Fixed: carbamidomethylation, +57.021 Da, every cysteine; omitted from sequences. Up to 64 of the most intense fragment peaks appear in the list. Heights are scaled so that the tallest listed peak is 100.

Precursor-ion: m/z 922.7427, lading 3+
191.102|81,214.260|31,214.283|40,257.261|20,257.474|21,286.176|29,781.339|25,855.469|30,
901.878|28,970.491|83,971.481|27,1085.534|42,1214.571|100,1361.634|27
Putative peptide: SVVALRGGDDN[+0.9840]EEEEDDLDKTADTTA (confidence 0.40)
Measured neutral mass: 2765.206 Da
Peak identities: 191.102: y2, 286.176: b3, 855.469: b9, 970.491: b10, 1085.534: b11, 1214.571: b12

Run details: The specimen is from Dreissena polymorpha. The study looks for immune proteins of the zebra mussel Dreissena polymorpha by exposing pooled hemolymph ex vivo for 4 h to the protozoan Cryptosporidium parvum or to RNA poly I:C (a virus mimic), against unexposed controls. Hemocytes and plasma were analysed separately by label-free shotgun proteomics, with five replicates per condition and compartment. The peptides come from proteins digested with trypsin. The instrument in this experiment was Q Exactive HF.